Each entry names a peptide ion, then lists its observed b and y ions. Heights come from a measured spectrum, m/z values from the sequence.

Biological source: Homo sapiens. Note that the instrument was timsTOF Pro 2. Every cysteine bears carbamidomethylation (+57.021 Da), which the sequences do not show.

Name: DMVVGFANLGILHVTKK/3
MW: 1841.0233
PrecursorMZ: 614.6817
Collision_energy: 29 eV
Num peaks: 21
247.075 654 b2
346.143 568 b3
376.255 208 y3
445.212 260 b4
502.233 354 b5
504.832 422 y9^2
561.853 306 y10^2
597.372 419 y11^2
612.383 263 y5
670.906 419 y12^2
699.417 639 y13^2
725.467 217 y6
748.951 999 y14^2
798.485 611 y15^2
838.551 205 y7
895.572 211 y8
1004.487 180 b10
1008.656 104 y9
1122.699 247 y10
1193.736 189 y11
1397.826 165 y13

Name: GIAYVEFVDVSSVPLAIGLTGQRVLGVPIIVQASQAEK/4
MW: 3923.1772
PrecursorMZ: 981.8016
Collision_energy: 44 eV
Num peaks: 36
242.150 354 b3
405.213 247 b4
430.727 251 y8^2
475.251 253 y4
504.282 93 b5
562.283 241 y5
592.338 999 y11^2
633.320 220 y6
633.324 230 b6
641.872 233 y12^2
761.379 101 y7
780.393 129 b7
854.509 267 y16^2
860.447 119 y8
879.461 111 b8
947.049 166 y18^2
973.531 154 y9
994.488 190 b9
997.573 166 y19^2
1054.115 230 y20^2
1082.626 283 y21^2
1086.615 127 y10
1093.556 146 b10
1139.168 212 y22^2
1180.589 123 b11
1183.668 267 y11
1267.620 105 b12
1279.755 216 y25^2
1321.731 212 b26^2
1339.758 95 y13
1366.689 142 b13
1371.266 247 b27^2
1372.805 53 y27^2
1476.334 162 b29^2
1523.369 119 y30^2
1647.863 87 b16

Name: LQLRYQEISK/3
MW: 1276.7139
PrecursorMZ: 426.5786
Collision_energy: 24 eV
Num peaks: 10
234.145 977 y2
242.150 445 b2
347.229 955 y3
476.271 999 y4
518.793 66 y8^2
582.822 912 y9^2
604.330 66 y5
767.393 416 y6
802.457 168 b6
931.500 787 b7

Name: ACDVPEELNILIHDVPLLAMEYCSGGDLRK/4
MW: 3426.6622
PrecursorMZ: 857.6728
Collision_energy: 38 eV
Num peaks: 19
347.102 999 b3
446.170 226 b4
588.346 141 y5
645.368 212 y6
672.266 186 b6
732.400 160 y7
752.877 21 b13^2
855.421 222 y15^2
892.431 341 y8
962.469 141 y17^2
1030.998 267 y18^2
1055.494 112 y9
1057.054 267 b19^2
1087.540 143 y19^2
1144.082 231 y20^2
1200.624 195 y21^2
1315.577 114 y11
1386.614 107 y12
1499.698 145 y13

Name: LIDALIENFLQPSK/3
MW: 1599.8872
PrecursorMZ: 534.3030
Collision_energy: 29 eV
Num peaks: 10
227.175 313 b2
331.198 999 y3
413.239 578 b4
526.324 156 b5
572.340 292 y5
719.409 612 y6
833.452 578 y7
882.493 421 b8
962.494 299 y8
1142.646 496 b10

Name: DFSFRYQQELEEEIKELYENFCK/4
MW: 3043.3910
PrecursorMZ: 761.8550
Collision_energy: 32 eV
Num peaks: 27
263.103 699 b2
307.143 539 y2
350.135 999 b3
430.684 686 y6^2
497.203 606 b4
536.746 786 b8^2
568.255 633 y4
601.267 460 b9^2
653.304 586 b5
657.809 793 b10^2
672.337 666 y10^2
697.297 539 y5
736.858 420 y11^2
801.379 440 y12^2
816.367 566 b6
860.361 486 y6
865.901 799 y13^2
922.443 606 y14^2
944.426 599 b7
973.445 346 y7
986.964 626 y15^2
1050.993 739 y16^2
1072.485 100 b8
1102.487 280 y8
1115.023 666 y17^2
1201.527 546 b9
1230.582 320 y9

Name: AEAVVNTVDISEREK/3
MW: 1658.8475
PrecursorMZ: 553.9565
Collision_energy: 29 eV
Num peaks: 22
201.087 250 b2
272.124 241 b3
371.193 20 b4
432.257 120 y3
488.259 311 y8^2
538.783 280 y9^2
561.299 178 y4
595.804 999 y10^2
645.338 262 y11^2
648.331 613 y5
685.352 253 b7
694.873 404 y12^2
730.391 830 y13^2
757.378 343 b14^2
761.415 295 y6
784.420 244 b8
794.912 178 y14^2
876.442 620 y7
975.511 327 y8
1076.558 257 y9
1190.601 156 y10
1289.670 110 y11